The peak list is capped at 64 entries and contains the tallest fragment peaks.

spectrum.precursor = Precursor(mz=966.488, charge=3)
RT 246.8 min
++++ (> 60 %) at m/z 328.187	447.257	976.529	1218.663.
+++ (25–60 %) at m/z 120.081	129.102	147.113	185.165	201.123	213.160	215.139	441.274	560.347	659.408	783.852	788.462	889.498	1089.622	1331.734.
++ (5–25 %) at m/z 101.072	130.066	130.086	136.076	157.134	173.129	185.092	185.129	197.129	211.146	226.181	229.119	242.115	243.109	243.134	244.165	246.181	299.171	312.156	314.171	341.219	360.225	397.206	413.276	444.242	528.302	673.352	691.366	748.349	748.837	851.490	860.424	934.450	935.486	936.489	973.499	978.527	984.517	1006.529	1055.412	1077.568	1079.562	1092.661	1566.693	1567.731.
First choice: LVDISYGGEN(deam)GFNQAIELSTEVLSNVK
Probability: 0.70
Could also be: LVDISYGGENGFN(deam)QAIELSTEVLSNVK (0.15); LVDISYGGENGFNQ(deam)AIELSTEVLSNVK (0.10)
From protein: Eukaryotic peptide chain release factor subunit 1 (ETF1, P62495) | Protein positions: 253-279 | Taxon: Homo sapiens | Measured neutral mass: 2896.442 Da
Fragment matches, assuming the first: {"y(1)": 147.113, "y(2)": 246.181, "y(3)": 360.225, "y(4)": 447.257, "y(5)": 560.347, "y(6)": 659.408, "y(7)": 788.462, "y(8)": 889.498, "y(9)": 976.529, "y(10)": 1089.622, "y(11)": 1218.663, "y(12)": 1331.734, "b(2)": 213.160, "b(3)": 328.187, "b(4)": 441.274, "b(5)": 528.302, "b(6)": 691.366, "b(9)": 934.450, "b(15)": 1566.693, "y(1)-H2O": 129.102, "y(1)-NH3": 130.086, "y(18)-H2O++": 973.499, "b(6)-H2O": 673.352, "a(2)": 185.165, "a(4)": 413.276, "internal AI-CO": 157.134, "internal IS-CO": 173.129, "internal AI": 185.129, "internal IS": 201.123, "internal IE-CO": 215.139, "internal DI": 229.119, "internal NQ": 243.109, "internal IE": 243.134, "internal AIE": 314.171, "Imm-Q": 101.072, "Imm-F": 120.081, "Imm-Y": 136.076}

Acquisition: Species of origin: Homo sapiens. Experimental condition: material: cell line; strain: IOSE7675. Digest: trypsin. Fragmentation type: HCD.